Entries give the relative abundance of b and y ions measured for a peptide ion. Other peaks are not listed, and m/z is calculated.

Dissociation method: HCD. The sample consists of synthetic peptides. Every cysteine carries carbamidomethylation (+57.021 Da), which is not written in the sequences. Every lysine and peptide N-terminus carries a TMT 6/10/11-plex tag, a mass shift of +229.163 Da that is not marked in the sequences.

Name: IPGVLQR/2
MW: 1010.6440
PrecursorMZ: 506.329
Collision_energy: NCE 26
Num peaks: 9
175.1190 200 y1
335.2057 20 y6++
343.2543 759 b1
416.2616 10 y3
572.3515 20 y5
596.3969 150 b4
669.4042 999 y6
709.4810 130 b5
837.5396 130 b6

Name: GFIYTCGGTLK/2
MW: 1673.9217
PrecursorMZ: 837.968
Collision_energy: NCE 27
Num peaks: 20
287.1917 250 b1
376.2757 919 y1
434.2601 779 b2
489.3598 250 y2
547.3442 999 b3
590.4075 100 y3
647.4290 170 y4
704.4504 390 y5
710.4075 659 b4
811.4551 390 b5
864.4811 490 y6
965.5287 589 y7
971.4858 180 b6
1028.5073 60 b7
1085.5287 60 b8
1128.5920 609 y8
1186.5764 160 b9
1241.6761 210 y9
1299.6605 170 b10
1388.7445 70 y10

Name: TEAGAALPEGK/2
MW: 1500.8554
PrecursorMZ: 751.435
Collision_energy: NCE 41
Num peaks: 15
331.2179 250 b1
376.2757 150 y1
433.2972 509 y2
460.2605 480 b2
531.2976 210 b3
562.3398 90 y3
588.3190 470 b4
730.3933 999 b6
772.4766 160 y5
843.4774 320 b7
914.5508 30 y7
971.5723 50 y8
1042.6094 30 y9
1069.5728 20 b9
1171.6520 10 y10

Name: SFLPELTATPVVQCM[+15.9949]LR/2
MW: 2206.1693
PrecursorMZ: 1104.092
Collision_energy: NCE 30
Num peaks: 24
175.1190 50 y1
288.2030 20 y2
317.2022 150 b1
464.2707 500 b2
577.3547 999 b3
674.4075 20 b4
723.3276 30 y5
803.4501 160 b5
822.3961 20 y6
916.5341 130 b6
1017.5818 90 b7
1018.5172 130 y8
1088.6189 100 b8
1119.5649 50 y9
1189.6666 190 b9
1291.6497 100 y11
1385.7878 40 b11
1404.7338 50 y12
1484.8562 40 b12
1533.7764 20 y13
1612.9148 20 b13
1630.8291 380 y14
1743.9132 40 y15
1890.9816 20 y16

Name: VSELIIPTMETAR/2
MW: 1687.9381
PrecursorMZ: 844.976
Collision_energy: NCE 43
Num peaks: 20
175.1190 559 y1
246.1561 120 y2
329.2386 360 b1
347.2037 200 y3
403.1973 10 y7++
416.2707 270 b2
476.2463 20 y4
545.3132 999 b3
607.2868 40 y5
658.3973 859 b4
708.3345 30 y6
771.4814 430 b5
805.3873 210 y7
884.5654 100 b6
918.4713 60 y8
1031.5554 40 y9
1144.6394 60 y10
1273.6820 10 y11
1342.7489 10 b10
1360.7141 60 y12

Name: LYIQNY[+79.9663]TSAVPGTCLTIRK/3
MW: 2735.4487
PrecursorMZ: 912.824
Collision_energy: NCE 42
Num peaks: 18
343.2543 939 b1
376.2757 589 y1
506.3176 999 b2
532.3768 60 y2
560.8391 40 y7++
619.4017 649 b3
637.8762 749 y9++
645.4609 80 y3
687.4105 50 y10++
747.4603 549 b4
766.4450 40 y12++
861.5032 380 b5
1019.6233 50 y6
1104.5328 80 b6
1274.7452 689 y9
1444.8507 50 y11
1531.8828 60 y12
1632.9304 60 y13

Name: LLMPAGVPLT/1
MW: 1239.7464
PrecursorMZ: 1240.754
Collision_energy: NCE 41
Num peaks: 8
233.1496 20 y2
330.2024 30 y3
343.2543 989 b1
456.3383 999 b2
587.3788 490 b3
684.4316 30 b4
755.4687 130 b5
812.4902 130 b6

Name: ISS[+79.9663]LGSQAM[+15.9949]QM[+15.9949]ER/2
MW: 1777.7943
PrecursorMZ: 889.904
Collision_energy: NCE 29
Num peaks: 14
175.1190 559 y1
304.1616 110 y2
343.2543 999 b1
430.2863 450 b2
579.2555 90 y4
597.2847 50 b3
710.3687 50 b4
767.3902 150 b5
925.3866 60 y7
982.4808 60 b7
1012.4186 70 y8
1053.5179 90 b8
1069.4401 110 y9
1182.5242 140 y10

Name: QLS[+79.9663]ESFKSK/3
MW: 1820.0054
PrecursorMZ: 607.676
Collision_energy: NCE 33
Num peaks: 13
120.0811 10 imm F
358.2288 330 b1
376.2757 140 y1
410.7865 180 y3++
463.3078 150 y2
471.3128 150 b2
484.3207 270 y4++
527.8367 529 y5++
592.3580 999 y6++
675.8572 80 y7++
679.8597 50 b7++
723.3757 30 b8++
732.3992 70 y8++

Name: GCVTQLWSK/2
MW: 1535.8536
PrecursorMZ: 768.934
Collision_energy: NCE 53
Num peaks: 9
287.1917 539 b1
376.2757 160 y1
447.2223 999 b2
463.3078 200 y2
546.2907 330 b3
647.3384 240 b4
649.3871 50 y3
775.3970 160 b5
888.4811 10 b6